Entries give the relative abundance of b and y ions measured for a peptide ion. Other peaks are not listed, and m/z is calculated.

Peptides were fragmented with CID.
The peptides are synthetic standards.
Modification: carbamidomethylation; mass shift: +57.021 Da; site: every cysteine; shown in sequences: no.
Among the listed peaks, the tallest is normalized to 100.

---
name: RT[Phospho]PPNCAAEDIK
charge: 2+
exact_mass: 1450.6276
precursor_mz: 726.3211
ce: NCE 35
mz_array: [260.197,338.122,375.224,474.691,504.266,532.228,539.213,557.763,575.304,596.726,646.271,653.268,806.302,877.339,920.414,948.376,1077.418,1114.520,1192.445,1305.529]
intensity_array: [11,62,3,1,3,2,1,1,2,4,3,1,2,2,1,2,3,100,19,4]
annotation: ["y2","b2","y3","b8^2+","y4","b4","b9^2+","y10^2+","y5","b10^2+","b5","b11^2+","b6","b7","y8","b8","b9","y10","b10","b11"]

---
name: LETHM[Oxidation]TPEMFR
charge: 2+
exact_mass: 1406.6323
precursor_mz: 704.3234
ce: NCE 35
mz_array: [243.134,322.187,344.182,453.228,481.241,532.736,543.733,582.270,583.260,617.268,628.276,647.781,679.323,729.324,780.371,927.406,955.419,1064.465,1086.459,1165.513,1233.528]
intensity_array: [2,4,2,15,11,35,2,3,100,1,16,8,45,13,44,39,8,6,4,6,7]
annotation: ["b2","y2","b3","y3","b4","y8^2+","b9^2+","y4","y9^2+","b10^2+","b5","y10^2+","y5","b6","y6","y7","b8","y8","b9","y9","b10"]

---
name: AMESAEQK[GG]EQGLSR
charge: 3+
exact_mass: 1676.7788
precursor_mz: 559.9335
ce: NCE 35
mz_array: [175.119,203.085,262.151,332.127,345.182,375.235,419.159,432.257,466.251,490.197,495.221,530.281,594.802,619.239,623.772,630.321,652.283,673.837,689.358,708.825,738.358,747.298,803.878,989.436]
intensity_array: [5,6,3,3,1,2,1,12,6,2,3,6,9,2,7,9,1,35,4,1,100,2,1,1]
annotation: ["y1","b2","y2","b3","y6^2+","y3","b4","y4","y7^2+","b5","b8^2+","y8^2+","y9^2+","b6","b10^2+","y10^2+","b11^2+","y11^2+","y6","b12^2+","y12^2+","b7","y13^2+","b8"]

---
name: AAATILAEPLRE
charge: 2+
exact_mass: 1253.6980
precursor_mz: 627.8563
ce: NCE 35
mz_array: [214.119,304.162,315.166,417.246,428.250,470.777,514.298,521.301,541.334,554.330,556.819,612.372,643.341,714.378,741.414,827.462,940.546,951.551,1041.594,1107.652,1112.631]
intensity_array: [1,7,5,2,22,3,100,4,35,57,5,33,77,86,45,91,12,7,5,5,1]
annotation: ["b3","y2","b4","y3","b5","y8^2+","y4","y9^2+","b6","b11^2+","y10^2+","b7","y5","y6","b8","y7","y8","b10","y9","b11","y10"]